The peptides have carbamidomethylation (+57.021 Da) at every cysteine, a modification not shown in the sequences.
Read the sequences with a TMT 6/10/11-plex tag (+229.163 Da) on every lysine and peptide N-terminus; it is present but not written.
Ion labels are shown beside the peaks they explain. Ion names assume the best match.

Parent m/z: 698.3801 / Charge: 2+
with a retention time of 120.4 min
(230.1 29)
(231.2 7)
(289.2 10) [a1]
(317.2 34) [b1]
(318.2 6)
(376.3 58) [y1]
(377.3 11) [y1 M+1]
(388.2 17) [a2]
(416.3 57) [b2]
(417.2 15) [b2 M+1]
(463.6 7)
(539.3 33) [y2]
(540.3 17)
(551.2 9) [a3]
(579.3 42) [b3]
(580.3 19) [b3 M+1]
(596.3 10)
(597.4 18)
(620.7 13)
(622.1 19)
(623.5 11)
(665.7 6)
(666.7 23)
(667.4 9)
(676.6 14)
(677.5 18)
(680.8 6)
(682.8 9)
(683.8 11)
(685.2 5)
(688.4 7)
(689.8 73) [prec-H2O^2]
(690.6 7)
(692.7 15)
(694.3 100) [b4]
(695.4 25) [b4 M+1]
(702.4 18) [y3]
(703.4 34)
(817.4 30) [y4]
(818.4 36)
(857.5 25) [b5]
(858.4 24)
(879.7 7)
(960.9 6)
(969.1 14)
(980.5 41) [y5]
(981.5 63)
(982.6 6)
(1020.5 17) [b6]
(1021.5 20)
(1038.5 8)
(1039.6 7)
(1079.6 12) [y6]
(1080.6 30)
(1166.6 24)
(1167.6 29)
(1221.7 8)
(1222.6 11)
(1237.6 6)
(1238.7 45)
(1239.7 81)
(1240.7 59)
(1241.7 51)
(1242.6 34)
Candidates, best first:
  SVYDYYK, 99%
Molecular formula: C61[13C]8H100N10[15N]2O18; Calculated monoisotopic mass: 1394.7488 Da; Mass error: -2.2 ppm; Bonds covered: 6 of 6; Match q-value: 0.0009; From protein: 2-Hydroxyacid oxidase 1 (Hao1, B0BNF9); Organism: Rattus norvegicus; Neutral mass: 1394.746 Da; Residues whose order the peaks leave open: none

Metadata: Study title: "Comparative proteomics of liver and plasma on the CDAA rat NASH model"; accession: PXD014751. The sample was sourced from Rattus norvegicus. The sample: strain: Han Wistar (RjHan:WI); time: 12 weeks on diet; diet: CDAA and CSAA animals mixed in one TMT plex. Protease: trypsin. Run on Orbitrap Fusion Lumos, fragmented with CID. Fragment m/z values are accurate only to about 0.5.